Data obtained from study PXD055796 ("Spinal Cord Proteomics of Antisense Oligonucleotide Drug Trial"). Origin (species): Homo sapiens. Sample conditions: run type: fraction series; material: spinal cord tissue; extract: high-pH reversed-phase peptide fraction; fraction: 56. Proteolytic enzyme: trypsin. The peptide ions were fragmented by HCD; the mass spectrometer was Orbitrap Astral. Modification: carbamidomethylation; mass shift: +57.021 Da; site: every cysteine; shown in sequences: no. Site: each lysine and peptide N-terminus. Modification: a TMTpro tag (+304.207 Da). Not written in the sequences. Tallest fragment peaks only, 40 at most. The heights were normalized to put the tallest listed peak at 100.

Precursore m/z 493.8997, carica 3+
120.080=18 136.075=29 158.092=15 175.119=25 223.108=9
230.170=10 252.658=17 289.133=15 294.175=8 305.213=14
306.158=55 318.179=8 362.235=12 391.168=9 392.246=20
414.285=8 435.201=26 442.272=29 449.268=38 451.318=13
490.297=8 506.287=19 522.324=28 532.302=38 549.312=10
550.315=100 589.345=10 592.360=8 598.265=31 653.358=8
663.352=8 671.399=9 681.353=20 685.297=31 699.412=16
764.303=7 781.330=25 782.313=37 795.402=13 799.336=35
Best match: SGTMNSYEMR (99%)
Modified residues: only the fixed ones
Mass error: -3.1 ppm
Bond coverage: 9 of 9
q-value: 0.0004
Precursor neutral mass: 1478.677 Da
Order not shown by the fragments: none
Peak identities:
- Y immonium, 136.075
- y1-NH3+, 158.092
- y1+, 175.119
- y2-NH3+, 289.133
- tag ion, 305.213
- y2+, 306.158
- y6-H2O++, 391.168
- b1+, 392.246
- y3+, 435.201
- b2+, 449.268
- a3+, 522.324
- b3-H2O+, 532.302
- b3+, 550.315
- y4+, 598.265
- a4+, 653.358
- b4-H2O+, 663.352
- b4+, 681.353
- y5+, 685.297
- y6-H2O+, 781.330
- y6-NH3+, 782.313
- b5+, 795.402
- y6+, 799.336